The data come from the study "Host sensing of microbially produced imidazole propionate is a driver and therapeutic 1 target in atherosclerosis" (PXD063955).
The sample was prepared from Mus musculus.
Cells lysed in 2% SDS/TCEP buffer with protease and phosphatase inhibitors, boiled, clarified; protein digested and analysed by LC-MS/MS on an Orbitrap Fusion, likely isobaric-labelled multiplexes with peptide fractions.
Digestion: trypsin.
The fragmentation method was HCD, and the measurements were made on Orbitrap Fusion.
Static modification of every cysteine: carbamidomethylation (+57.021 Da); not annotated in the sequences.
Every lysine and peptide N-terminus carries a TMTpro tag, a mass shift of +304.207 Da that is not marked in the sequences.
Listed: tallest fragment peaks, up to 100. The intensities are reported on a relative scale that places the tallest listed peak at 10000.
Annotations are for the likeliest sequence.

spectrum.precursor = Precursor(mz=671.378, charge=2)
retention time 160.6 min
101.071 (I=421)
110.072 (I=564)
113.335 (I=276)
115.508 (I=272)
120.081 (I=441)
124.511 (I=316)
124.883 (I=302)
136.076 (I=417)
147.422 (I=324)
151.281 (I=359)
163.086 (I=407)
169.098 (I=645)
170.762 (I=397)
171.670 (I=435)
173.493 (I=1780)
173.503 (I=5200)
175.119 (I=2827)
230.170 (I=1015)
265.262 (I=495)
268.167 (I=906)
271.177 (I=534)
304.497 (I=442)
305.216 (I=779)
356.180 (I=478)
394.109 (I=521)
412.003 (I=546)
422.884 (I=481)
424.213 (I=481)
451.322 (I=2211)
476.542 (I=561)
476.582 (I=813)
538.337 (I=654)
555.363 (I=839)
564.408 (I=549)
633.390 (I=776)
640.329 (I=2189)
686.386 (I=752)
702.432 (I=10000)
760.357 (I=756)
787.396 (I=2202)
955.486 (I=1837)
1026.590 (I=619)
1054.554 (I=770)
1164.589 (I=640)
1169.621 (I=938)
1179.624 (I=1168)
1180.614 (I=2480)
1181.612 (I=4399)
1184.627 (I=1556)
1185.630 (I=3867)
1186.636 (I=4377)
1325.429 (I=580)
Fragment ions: 702.432 -> y6, 175.119 -> y1, 787.396 -> b4, 640.329 -> b3, 955.486 -> b6, 268.167 -> internal PAV, 555.363 -> y5, 305.216 -> intact tag, 1054.554 -> b7, 538.337 -> y5-NH3, 271.177 -> y2-NH3, 120.081 -> imm F, 136.076 -> imm Y
Proposed peptide: GYDFPAVLR, very strong, 99%
Matched intensity: 36%; Bonds covered: 5 of 8; Protein match: EH domain-containing protein 2 (Ehd2, Q8BH64); Observed mass: 1340.741 Da; Stretches of unproven order: G1-D3, P5-A6